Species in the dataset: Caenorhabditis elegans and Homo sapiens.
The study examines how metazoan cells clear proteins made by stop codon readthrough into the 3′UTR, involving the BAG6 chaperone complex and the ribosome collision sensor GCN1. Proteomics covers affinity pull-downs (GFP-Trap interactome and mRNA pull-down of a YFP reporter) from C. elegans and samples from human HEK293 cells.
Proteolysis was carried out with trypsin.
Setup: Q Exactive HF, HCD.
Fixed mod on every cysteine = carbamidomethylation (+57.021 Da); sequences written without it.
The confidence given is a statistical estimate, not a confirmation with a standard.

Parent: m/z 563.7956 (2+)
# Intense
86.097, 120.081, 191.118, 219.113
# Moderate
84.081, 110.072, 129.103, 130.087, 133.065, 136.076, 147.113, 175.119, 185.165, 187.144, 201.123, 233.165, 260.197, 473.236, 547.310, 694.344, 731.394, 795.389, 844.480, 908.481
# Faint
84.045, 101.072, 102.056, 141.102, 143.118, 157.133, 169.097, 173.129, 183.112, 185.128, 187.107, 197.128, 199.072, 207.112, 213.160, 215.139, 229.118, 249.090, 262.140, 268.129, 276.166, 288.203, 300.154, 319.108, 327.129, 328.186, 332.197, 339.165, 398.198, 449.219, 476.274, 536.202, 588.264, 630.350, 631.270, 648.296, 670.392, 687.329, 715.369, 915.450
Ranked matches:
#1 AFLTM(ox)ASEIK (confidence 0.99)
Calculated mass: 1125.5740 Da; Mass error: +2.4 ppm; Bonds covered: 7 of 9; Protein: RAB family (rab-1, Q9UAQ6); Protein positions: 164-173; Protein's organism: Caenorhabditis elegans; Cleavage: one end was not made by the enzyme
Fragment ions: 147.113 = y1 +K; 260.197 = y2 +I; 476.274 = y4 +SE; 547.310 = y5 +A; 694.344 = y6 +M(ox); 795.389 = y7 +T; 398.198 = y7++; 908.481 = y8 +L; 219.113 = b2 +AF; 332.197 = b3 +L; 129.103 = y1-H2O; 130.087 = y1-NH3; 630.350 = y6-CH4SO; 339.165 = y6-NH3++; 731.394 = y7-CH4SO; 844.480 = y8-CH4SO; 191.118 = a2; 187.144 = internal LT-CO; 197.128 = internal LT-H2O; 215.139 = internal LT; 249.090 = internal TM(ox); 84.045 = E-H2O immonium; 84.081 = K-NH3 immonium; 86.097 = L/I immonium; 102.056 = E immonium; 120.081 = F immonium